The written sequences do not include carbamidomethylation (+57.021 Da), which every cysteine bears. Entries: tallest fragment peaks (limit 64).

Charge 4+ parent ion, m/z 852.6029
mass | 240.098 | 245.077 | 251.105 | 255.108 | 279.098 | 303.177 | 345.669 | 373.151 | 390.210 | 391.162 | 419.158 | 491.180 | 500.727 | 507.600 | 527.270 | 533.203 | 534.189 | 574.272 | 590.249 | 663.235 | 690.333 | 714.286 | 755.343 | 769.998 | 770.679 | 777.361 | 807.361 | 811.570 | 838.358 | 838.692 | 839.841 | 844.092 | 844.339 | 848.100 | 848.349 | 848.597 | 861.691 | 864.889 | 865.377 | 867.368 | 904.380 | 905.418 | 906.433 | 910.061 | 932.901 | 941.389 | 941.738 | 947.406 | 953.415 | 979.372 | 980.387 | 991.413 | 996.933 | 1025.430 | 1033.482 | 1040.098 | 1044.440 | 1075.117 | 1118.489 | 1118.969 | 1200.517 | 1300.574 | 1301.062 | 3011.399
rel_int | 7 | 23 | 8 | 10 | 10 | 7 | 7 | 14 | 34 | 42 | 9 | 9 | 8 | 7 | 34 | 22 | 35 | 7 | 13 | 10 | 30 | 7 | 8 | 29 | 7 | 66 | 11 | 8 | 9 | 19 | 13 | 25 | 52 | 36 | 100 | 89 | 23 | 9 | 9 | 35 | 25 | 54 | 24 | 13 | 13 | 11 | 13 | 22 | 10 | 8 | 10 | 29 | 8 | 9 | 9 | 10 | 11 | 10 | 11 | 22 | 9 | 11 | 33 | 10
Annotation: internal DE at 245.077 | internal SY at 251.105 | b3-H2O at 255.108 | internal YD at 279.098 | y2 at 303.177 | y5 2+ at 345.669 | y3 at 390.210 | b4-NH3 at 419.158 | y4 at 527.270 | b5-H2O at 533.203 | b5-NH3 at 534.189 | y9 2+ at 574.272 | b6-NH3 at 663.235 | y5 at 690.333 | y6 at 777.361 | y20 3+ at 838.358 | y20 3+ 13C at 838.692 | precursor-H2O 4+ at 848.100 | precursor-NH3 4+ at 848.349 | precursor-NH3 4+ 13C at 848.597 | y21 3+ at 867.368 | y7 at 905.418 | y22 3+ at 910.061 | y15 2+ at 932.901 | y24 3+ at 991.413 | y16 2+ at 996.933 | y8 at 1033.482 | y18 2+ at 1118.489
Possible peptides:
1. QGSYDEQSNYDQQHDSYSQNQQSYHSQR (0.99)
PTMs: none
Molecular formula: C139H195N45O57
Theoretical neutral mass: 3406.3743 Da
Intensity explained: 57%
Bond coverage: 15 of 27
Source protein: TATA-binding protein-associated factor 2N (TAF15, Q92804)
Taxon: Homo sapiens
Neutral mass: 3406.382 Da

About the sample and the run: Species of origin: Homo sapiens. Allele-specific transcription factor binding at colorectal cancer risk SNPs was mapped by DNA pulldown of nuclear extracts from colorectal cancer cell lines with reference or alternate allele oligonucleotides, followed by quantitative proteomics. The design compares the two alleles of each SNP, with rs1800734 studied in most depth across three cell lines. Experimental condition: strain: LoVo. Fragmentation: HCD.